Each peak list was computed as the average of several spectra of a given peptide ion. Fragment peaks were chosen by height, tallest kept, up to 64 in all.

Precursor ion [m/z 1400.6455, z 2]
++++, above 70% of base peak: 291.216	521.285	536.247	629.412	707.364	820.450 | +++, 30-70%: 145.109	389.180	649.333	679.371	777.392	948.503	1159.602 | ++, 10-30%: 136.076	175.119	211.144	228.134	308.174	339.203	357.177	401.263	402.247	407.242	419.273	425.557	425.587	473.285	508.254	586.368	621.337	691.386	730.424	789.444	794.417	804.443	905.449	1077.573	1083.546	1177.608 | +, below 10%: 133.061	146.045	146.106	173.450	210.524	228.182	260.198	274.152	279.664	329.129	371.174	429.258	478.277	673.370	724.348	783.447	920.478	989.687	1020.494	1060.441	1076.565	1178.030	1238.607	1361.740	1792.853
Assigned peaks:
291.216 y1 +K[+144.1021]
419.273 y2 +Q
629.412 y4 +PL
789.444 y5 +C[+57.0215]
920.478 y6 +M
1083.546 y7 +Y
274.152 b1 +[+144.1021]-E
389.180 b2 +D
536.247 b3 +F
649.333 b4 +L
777.392 b5 +Q
905.449 b6 +Q
401.263 y2-H2O
402.247 y2-NH3
508.254 a3
621.337 a4
211.144 internal PL
339.203 internal PLQ
371.174 internal QQN
136.076 imm(Y)
145.109 intact tag
Top hit: [+144.1021]-EDFLQQNAFSDYDYMC[+57.0215]PLQK[+144.1021]
Conf.: almost certain
Not ruled out: n/a
Elemental formula: C119[13C]6H182N28[15N]2O39S2 | Bond coverage: 12 of 19 | Taxon: Plasmodium falciparum | Order not shown by the fragments: N7-D13, P17-L18

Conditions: The sample was taken from Plasmodium falciparum. Fragmentation method: HCD.